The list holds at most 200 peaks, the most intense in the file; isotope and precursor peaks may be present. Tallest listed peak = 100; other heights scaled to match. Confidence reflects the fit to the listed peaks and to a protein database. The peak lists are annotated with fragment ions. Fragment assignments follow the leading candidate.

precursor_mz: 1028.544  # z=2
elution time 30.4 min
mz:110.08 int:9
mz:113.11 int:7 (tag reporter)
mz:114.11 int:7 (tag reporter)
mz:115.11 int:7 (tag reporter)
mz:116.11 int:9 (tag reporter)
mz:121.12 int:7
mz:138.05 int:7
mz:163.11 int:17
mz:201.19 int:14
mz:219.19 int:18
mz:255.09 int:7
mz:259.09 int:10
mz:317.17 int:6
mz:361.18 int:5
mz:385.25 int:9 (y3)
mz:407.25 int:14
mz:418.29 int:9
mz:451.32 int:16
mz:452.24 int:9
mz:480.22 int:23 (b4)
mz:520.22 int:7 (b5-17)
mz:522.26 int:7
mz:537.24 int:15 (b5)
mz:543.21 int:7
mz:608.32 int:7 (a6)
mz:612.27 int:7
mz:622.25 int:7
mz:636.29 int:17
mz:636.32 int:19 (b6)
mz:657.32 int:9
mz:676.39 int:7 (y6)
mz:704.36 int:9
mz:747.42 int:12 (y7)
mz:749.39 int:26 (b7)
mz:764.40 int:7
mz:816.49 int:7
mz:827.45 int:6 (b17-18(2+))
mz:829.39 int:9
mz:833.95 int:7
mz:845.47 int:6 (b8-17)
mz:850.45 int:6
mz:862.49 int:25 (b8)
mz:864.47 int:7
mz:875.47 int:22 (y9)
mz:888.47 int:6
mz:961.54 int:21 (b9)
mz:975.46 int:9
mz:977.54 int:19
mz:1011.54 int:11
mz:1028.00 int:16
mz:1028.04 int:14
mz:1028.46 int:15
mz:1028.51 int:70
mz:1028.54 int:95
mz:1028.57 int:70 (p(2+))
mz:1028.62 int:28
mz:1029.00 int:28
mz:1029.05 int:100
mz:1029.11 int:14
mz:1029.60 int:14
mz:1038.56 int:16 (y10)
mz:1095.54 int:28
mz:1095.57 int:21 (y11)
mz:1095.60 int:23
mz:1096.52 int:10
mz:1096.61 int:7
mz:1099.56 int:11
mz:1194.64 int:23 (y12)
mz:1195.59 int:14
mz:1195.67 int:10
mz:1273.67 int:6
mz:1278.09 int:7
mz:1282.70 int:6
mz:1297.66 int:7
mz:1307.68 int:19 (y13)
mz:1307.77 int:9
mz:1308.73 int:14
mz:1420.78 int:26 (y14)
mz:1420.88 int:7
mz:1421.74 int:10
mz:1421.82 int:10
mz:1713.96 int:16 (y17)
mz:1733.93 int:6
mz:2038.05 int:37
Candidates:
1) NLDHGVLLVGYGAAGYAPIR	0.99
Share of listed intensity explained: 32%
Bonds covered: 12 of 19
Protein match: Cysteine proteinase (Ahy_B06g079858, A0A444YGD5)
Position in protein: 290-309

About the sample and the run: Source organism: Arachis hypogaea. Recorded for this sample: run type: fraction series; material: shell; extract: high-pH reversed-phase peptide fraction; itraq channels: mixed treatment conditions. Protein cleavage by trypsin. The peptides were measured on TripleTOF 5600.